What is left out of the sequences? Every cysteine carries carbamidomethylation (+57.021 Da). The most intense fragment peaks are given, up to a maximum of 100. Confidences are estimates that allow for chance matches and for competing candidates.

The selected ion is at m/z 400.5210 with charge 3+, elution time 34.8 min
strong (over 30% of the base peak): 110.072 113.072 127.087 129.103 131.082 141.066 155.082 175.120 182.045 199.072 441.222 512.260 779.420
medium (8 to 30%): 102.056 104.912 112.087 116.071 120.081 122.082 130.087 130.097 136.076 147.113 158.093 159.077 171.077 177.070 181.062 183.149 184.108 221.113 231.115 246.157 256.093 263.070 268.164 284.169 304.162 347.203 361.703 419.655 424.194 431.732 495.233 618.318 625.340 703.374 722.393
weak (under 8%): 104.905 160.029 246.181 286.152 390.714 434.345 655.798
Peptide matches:
#1 GTDM[+15.9949]GPLAHER: 99%
Molecular formula: C48H78N16O18S
Calculated monoisotopic mass: 1198.5401 Da
Precursor mass error: +0.9 ppm
Explained intensity: 59%
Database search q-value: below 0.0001
Taxon: Bordetella bronchiseptica
Neutral mass: 1198.541 Da
Identified fragments:
- 102.06: Imm-E
- 110.07: Imm-H
- 112.09: Imm-R-17
- 127.09: int(GP-28)
- 131.08: a2
- 141.07: b2-18
- 155.08: int(GP)
- 158.09: y1-17
- 159.08: b2
- 175.12: y1
- 221.11: y3^2
- 256.09: b3-18
- 263.07: int(DM[+15.9949])
- 268.16: int(GPL)
- 286.15: y2-18
- 304.16: y2
- 361.70: y6^2
- 424.19: y3-17
- 441.22: y3
- 495.23: y4-17
- 512.26: y4
- 625.34: y5
- 722.39: y6
- 779.42: y7

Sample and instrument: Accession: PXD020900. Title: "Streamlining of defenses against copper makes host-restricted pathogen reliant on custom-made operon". The sample originates from Bordetella bronchiseptica. Recorded for this sample: material: cells; medium: Stainer-Scholte medium. Protease used: trypsin. The mass spectrometer used for acquisition was Q Exactive.